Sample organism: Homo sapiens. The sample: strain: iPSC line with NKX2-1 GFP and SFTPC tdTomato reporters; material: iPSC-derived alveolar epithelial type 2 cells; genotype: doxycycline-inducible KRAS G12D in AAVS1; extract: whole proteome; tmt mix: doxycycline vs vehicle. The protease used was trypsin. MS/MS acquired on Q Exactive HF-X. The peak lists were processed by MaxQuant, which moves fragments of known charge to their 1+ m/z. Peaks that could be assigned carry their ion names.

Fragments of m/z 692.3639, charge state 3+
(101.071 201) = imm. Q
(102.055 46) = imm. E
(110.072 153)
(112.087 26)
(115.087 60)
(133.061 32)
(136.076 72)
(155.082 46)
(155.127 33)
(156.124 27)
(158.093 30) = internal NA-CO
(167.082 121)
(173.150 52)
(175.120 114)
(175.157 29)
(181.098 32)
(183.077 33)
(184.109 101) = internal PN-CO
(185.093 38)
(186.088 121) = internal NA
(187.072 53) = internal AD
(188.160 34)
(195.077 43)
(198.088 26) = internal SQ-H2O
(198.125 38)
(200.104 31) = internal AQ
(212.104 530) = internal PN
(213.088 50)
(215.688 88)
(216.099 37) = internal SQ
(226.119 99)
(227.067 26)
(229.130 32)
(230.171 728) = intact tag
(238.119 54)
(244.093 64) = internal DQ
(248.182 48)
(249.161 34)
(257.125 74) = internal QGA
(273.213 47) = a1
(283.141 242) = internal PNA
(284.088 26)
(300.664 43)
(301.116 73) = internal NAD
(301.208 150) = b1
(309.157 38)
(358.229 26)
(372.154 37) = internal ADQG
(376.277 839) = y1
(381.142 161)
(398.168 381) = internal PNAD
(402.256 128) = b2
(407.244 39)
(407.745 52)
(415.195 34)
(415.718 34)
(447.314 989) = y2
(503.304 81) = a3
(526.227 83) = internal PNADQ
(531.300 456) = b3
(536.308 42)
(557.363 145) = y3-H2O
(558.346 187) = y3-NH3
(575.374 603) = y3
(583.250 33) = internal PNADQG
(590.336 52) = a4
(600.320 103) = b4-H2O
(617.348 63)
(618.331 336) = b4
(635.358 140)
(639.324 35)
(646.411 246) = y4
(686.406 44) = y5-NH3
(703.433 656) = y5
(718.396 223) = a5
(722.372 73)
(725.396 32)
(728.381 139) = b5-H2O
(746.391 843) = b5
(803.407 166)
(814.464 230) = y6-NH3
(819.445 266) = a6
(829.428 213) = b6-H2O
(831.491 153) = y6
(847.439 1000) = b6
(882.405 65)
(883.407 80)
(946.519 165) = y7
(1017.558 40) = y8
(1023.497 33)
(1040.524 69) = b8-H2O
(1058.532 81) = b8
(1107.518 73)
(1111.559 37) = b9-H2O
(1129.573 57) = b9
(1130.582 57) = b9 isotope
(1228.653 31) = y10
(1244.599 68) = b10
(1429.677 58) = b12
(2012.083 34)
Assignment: (tmt)-ATESQTPNADQGAQAK(tmt)
Match confidence: 0.99
Mods: a TMT 6/10/11-plex tag on the N-terminus and a TMT 6/10/11-plex tag on K16
Elemental formula: C80[13C]8H145N23[15N]2O32
Calculated mass: 2074.0697 Da
Intensity explained: 81%
Taxon: Homo sapiens
Observed mass: 2074.070 Da
Order not shown by the fragments: P7-N8